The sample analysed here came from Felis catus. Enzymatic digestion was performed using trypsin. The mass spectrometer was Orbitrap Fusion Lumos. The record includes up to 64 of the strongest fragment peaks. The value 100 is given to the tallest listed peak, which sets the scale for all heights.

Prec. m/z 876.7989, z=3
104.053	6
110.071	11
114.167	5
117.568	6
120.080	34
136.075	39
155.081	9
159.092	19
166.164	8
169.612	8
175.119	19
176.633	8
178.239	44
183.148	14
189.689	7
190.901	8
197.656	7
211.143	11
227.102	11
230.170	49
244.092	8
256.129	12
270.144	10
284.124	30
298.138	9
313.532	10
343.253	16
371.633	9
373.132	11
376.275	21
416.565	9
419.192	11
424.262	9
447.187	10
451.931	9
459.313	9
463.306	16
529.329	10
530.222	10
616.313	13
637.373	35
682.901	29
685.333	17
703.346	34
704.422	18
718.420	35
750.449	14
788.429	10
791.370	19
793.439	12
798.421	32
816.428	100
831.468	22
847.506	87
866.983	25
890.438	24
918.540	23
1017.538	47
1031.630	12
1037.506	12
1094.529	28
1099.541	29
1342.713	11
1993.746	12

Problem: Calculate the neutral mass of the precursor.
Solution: The expression (m/z − 1.00728) × 3 evaluates to 2627.375 Da.

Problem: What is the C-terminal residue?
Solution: Residue: lysine (K).

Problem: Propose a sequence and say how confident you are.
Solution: [TMT6plex]-DDGVSIPGEYTSFLAPISSSK[TMT6plex]
Chance of being right: 99%
Other possibilities: none in contention

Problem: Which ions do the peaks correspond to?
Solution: 816.428 -> b6 | 847.506 -> y6 | 230.170 -> cleaved tag | 136.075 -> imm(Y) | 637.373 -> y4 | 120.080 -> imm(F) | 703.346 -> b5 | 798.421 -> b6-H2O | 284.124 -> int(PGE) | 1099.541 -> b9 | 918.540 -> y7 | 376.275 -> y1 | 685.333 -> b5-H2O | 463.306 -> y2 | 183.148 -> int(IP-CO) | 750.449 -> y5 | 616.313 -> b4 | 1031.630 -> y8 | 211.143 -> int(IP) | 447.187 -> int(PGEY) | 788.429 -> a6 | 424.262 -> y6++ | 155.081 -> int(PG)

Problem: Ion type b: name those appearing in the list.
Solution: b4, b5, b6 and b9.

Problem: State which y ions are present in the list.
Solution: y1, y2, y4, y5, y6, y7 and y8.

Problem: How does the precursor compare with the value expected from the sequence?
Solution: Theory gives m/z 876.7985; the error is then +0.5 ppm.